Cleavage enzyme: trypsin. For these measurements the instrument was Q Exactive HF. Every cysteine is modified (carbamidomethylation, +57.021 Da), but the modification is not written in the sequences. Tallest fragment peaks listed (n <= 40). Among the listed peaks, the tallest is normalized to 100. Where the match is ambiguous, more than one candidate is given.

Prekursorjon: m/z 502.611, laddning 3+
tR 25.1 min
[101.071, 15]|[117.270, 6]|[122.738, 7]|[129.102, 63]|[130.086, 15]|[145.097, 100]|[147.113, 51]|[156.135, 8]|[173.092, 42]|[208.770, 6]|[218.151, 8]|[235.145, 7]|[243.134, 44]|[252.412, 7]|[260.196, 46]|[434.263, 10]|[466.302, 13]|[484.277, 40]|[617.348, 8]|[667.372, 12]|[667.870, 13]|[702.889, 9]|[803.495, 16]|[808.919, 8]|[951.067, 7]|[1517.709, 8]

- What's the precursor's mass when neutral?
  (m/z − 1.00728) × 3 = 1504.811 Da.

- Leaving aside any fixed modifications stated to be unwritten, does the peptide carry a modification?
  Negative.

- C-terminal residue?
  Lysine, K.

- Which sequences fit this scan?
  TATADDKKLQSSLK
Estimated probability: 99%

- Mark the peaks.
  147.113 [y1]; 260.196 [y2]; 434.263 [y4]; 803.495 [y7]; 466.302 [y8++]; 667.372 [y12++]; 702.889 [y13++]; 173.092 [b2]; 129.102 [y1-H2O]; 130.086 [y1-NH3]; 145.097 [a2]; 101.071 [immonium Q]; 667.870 [y12++ iso1]

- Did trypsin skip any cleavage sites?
  2, C-terminal to K7 and K8.

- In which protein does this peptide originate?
  Transcription factor BTF3 homolog 4 (BTF3L4, Q96K17), residues 31 to 44.

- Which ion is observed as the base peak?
  It is a2 at m/z 145.097: the first 2 residues (TA), charge 1+, minus CO.